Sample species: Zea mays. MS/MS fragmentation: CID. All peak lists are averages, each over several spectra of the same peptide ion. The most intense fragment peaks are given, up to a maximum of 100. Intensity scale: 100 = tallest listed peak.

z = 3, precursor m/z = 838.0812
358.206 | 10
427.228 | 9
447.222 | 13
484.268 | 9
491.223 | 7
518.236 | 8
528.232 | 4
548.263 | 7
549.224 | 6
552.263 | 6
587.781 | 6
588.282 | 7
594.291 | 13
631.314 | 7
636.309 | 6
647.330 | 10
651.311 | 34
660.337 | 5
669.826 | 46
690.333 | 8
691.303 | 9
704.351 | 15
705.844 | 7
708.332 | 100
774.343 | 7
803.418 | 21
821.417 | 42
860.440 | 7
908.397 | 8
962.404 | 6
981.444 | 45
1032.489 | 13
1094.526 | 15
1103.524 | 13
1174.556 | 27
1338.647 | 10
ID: LVAAEYGVGGDAAPFLC(cam)LGGFGNTR [firm]
Modifications: carbamidomethylation on C17
Monoisotopic mass: 2511.2216 Da
Bond coverage: 15 of 24
Annotation: 447.222 [y4] | 594.291 [y5] | 651.311 [y6] | 708.332 [y7] | 821.417 [y8] | 981.444 [y9] | 491.223 [y9 2+] | 1094.526 [y10] | 1338.647 [y12] | 669.826 [y12 2+] | 484.268 [b5] | 647.330 [b6] | 704.351 [b7] | 803.418 [b8] | 860.440 [b9] | 1032.489 [b11] | 1103.524 [b12] | 1174.556 [b13] | 691.303 [y7-NH3] | 358.206 [internal PFL] | 518.236 [internal PFLC(cam)] | 631.314 [internal PFLC(cam)L]